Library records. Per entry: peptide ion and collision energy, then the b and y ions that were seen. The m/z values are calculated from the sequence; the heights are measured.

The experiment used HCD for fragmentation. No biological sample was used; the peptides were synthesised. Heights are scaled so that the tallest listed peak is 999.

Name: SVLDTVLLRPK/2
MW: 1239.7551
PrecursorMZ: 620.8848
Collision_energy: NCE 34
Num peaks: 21
147.11 50 y1
187.11 679 b2
244.17 190 y2
300.19 100 b3
363.26 10 y6²⁺
400.27 200 y3
413.78 70 y7²⁺
415.22 70 b4
471.29 50 y8²⁺
513.35 320 y4
516.27 70 b5
527.83 190 y9²⁺
577.37 20 y10²⁺
615.33 20 b6
626.43 779 y5
725.50 460 y6
728.42 20 b7
826.55 669 y7
941.58 999 y8
997.60 110 b9
1054.66 769 y9

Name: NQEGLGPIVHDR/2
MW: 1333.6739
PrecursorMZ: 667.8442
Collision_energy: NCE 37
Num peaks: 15
175.12 619 y1
243.11 529 b2
290.15 130 y2
372.15 230 b3
397.22 60 y7²⁺
427.20 300 y3
429.17 120 b4
453.76 50 y8²⁺
526.27 230 y4
639.36 70 y5
736.41 470 y6
793.43 999 y7
906.52 200 y8
963.54 769 y9
1092.58 519 y10

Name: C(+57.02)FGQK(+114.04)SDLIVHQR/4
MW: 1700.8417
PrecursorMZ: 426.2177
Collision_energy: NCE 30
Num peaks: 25
175.12 130 y1
220.62 190 y3²⁺
270.16 220 y4²⁺
303.18 240 y2
308.11 220 b2
323.18 20 y8³⁺
326.70 180 y5²⁺
365.13 180 b3
383.24 260 y6²⁺
403.89 20 y9³⁺
440.24 859 y3
440.75 210 y7²⁺
446.58 90 y10³⁺
465.59 40 y11³⁺
484.27 509 y8²⁺
493.19 160 b4
514.61 20 y12³⁺
539.30 999 y4
605.34 60 y9²⁺
652.39 310 y5
697.88 10 y11²⁺
765.47 60 y6
880.50 30 y7
967.53 40 y8
1050.47 10 b8

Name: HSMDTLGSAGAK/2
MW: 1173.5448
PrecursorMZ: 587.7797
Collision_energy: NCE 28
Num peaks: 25
147.11 210 y1
218.15 80 y2
225.10 619 b2
275.17 170 y3
346.21 100 y4
356.14 50 b3
371.66 10 b7²⁺
415.18 30 b8²⁺
433.24 60 y5
450.70 20 b9²⁺
471.17 130 b4
479.21 30 b10²⁺
490.26 200 y6
572.21 50 b5
603.35 90 y7
685.30 60 b6
704.39 230 y8
742.32 50 b7
819.42 250 y9
829.35 50 b8
900.39 50 b9
950.46 699 y10
957.41 100 b10
1028.45 140 b11
1037.49 999 y11

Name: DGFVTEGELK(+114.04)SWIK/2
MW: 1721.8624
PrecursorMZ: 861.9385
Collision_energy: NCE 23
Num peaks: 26
147.11 210 y1
260.20 140 y2
320.12 759 b3
419.19 410 b4
446.28 130 y3
520.24 160 b5
533.31 450 y4
649.28 200 b6
652.85 280 y10²⁺
702.38 440 y11²⁺
706.30 50 b7
775.45 300 y5
775.91 150 y12²⁺
804.43 190 y13²⁺
835.35 130 b8
888.53 280 y6
948.43 170 b9
1017.57 120 y7
1074.59 839 y8
1190.57 220 b10
1203.64 470 y9
1277.60 70 b11
1304.68 999 y10
1403.75 140 y11
1463.68 80 b12
1576.76 100 b13

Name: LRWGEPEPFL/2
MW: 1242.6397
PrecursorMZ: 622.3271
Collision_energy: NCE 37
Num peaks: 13
132.10 60 y1
270.19 80 b2
279.17 230 y2
321.67 20 b5²⁺
370.20 100 b6²⁺
376.22 220 y3
434.72 20 b7²⁺
456.27 10 b3
513.29 50 b4
642.34 649 b5
739.39 100 b6
868.43 999 b7
1112.55 30 b9

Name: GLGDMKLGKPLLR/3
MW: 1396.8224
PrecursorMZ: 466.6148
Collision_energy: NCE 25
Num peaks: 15
171.11 120 b2
175.12 20 y1
228.13 10 b3
249.67 90 y4²⁺
401.29 10 y3
462.82 30 y8²⁺
498.34 180 y4
528.34 110 y9²⁺
585.85 50 y10²⁺
602.30 10 b6
614.37 999 y11²⁺
683.46 50 y6
715.38 10 b7
796.54 40 y7
900.50 20 b9

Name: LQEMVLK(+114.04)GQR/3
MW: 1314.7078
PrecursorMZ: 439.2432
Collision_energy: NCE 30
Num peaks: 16
175.12 150 y1
242.15 270 b2
301.67 90 y4²⁺
303.18 70 y2
358.21 190 y5²⁺
360.20 999 y3
371.19 220 b3
407.75 60 y6²⁺
502.23 120 b4
537.79 20 y8²⁺
601.30 80 b5
602.34 709 y4
714.39 30 b6
715.42 480 y5
814.49 190 y6
945.53 80 y7

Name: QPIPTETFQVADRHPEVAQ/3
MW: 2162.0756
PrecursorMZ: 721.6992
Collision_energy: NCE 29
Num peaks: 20
147.08 999 y1
218.11 276 y2
226.12 53 b2
317.18 79 y3
339.20 171 b3
418.72 66 y7²⁺
543.28 276 y5
561.29 39 y10²⁺
680.34 53 y6
698.85 66 y12²⁺
749.38 184 y13²⁺
813.90 145 y14²⁺
836.44 118 y7
864.42 276 y15²⁺
912.95 828 y16²⁺
969.49 145 y17²⁺
1009.01 92 b18²⁺
1022.50 197 y9
1121.57 105 y10
1249.63 39 y11

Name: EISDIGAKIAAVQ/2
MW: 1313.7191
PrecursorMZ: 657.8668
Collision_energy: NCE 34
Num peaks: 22
147.08 669 y1
243.13 999 b2
246.14 180 y2
317.18 30 y3
330.17 110 b3
445.19 819 b4
499.78 40 b10²⁺
535.30 10 b11²⁺
558.28 140 b5
615.30 100 b6
629.40 110 y6
686.34 190 b7
700.44 50 y7
757.46 220 y8
814.43 130 b8
870.54 50 y9
927.51 220 b9
985.57 40 y10
998.55 220 b10
1069.59 420 b11
1072.60 160 y11
1168.66 70 b12

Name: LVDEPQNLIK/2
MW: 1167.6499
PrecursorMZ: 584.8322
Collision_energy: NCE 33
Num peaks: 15
147.11 100 y1
213.16 330 b2
260.20 60 y2
328.19 220 b3
356.72 70 y6²⁺
373.28 60 y3
457.23 20 b4
487.32 130 y4
615.38 50 y5
712.44 929 y6
796.38 30 b7
841.48 200 y7
909.47 20 b8
956.50 999 y8
1055.57 130 y9

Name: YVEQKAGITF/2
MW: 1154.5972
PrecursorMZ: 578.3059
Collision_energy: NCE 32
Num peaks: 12
166.09 859 y1
263.14 749 b2
267.13 779 y2
392.18 150 b3
520.24 50 b4
636.37 380 y6
719.37 110 b6
764.43 240 y7
776.39 200 b7
889.48 150 b8
893.47 999 y8
992.54 140 y9

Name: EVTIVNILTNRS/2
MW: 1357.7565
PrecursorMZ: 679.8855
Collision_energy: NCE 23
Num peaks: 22
229.12 310 b2
262.15 70 y2
330.17 370 b3
376.19 220 y3
443.25 380 b4
458.76 50 y8²⁺
477.24 669 y4
515.31 50 y9²⁺
542.32 320 b5
565.83 290 y10²⁺
590.33 839 y5
615.36 20 y11²⁺
627.36 430 b11²⁺
656.36 90 b6
703.41 240 y6
769.45 180 b7
817.45 999 y7
882.53 80 b8
916.52 809 y8
983.58 30 b9
1029.61 180 y9
1130.65 320 y10

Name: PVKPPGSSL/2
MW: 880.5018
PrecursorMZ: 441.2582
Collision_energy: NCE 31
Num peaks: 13
132.10 310 y1
197.13 210 b2
219.13 250 y2
325.22 20 b3
332.19 30 b7²⁺
375.71 90 b8²⁺
460.24 140 y5
557.29 999 y6
576.35 30 b6
663.38 120 b7
685.39 729 y7
750.41 130 b8
784.46 320 y8